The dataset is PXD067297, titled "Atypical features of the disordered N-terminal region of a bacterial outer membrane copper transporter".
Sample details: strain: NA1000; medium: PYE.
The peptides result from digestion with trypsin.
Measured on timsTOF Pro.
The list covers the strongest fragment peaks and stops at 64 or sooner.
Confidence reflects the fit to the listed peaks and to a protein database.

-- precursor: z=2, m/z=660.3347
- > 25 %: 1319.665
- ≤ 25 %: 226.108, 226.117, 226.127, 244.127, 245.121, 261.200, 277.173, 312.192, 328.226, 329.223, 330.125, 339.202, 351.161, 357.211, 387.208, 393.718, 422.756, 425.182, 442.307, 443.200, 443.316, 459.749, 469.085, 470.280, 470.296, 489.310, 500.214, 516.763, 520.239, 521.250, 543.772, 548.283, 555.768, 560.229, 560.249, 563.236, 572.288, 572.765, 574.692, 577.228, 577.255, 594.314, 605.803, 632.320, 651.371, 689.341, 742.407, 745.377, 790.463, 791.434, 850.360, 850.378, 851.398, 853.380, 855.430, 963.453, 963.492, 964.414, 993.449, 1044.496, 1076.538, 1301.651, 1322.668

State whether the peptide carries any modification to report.
Yes: carbamidomethylation on C5.

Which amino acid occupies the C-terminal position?
Arginine [R].

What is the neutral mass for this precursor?
Taking the proton mass 1.00728 off the m/z and then multiplying by 2 gives 1318.655 Da.

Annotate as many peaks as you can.
520.24 y4, 577.26 y5, 850.38 y7, 963.45 y8, 1076.54 y9, 244.13 b2, 357.21 b3, 470.30 b4, 1044.50 b9, 560.23 y5-NH3, 594.31 y10-NH3^2+, 226.12 b2-H2O, 339.20 b3-H2O, 1319.67 p, 387.21 int(IIC(cam))

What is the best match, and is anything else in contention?
DKIIC(cam)IGDETR
P(correct): 99%

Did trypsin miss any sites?
The sequence shows 1: after K2.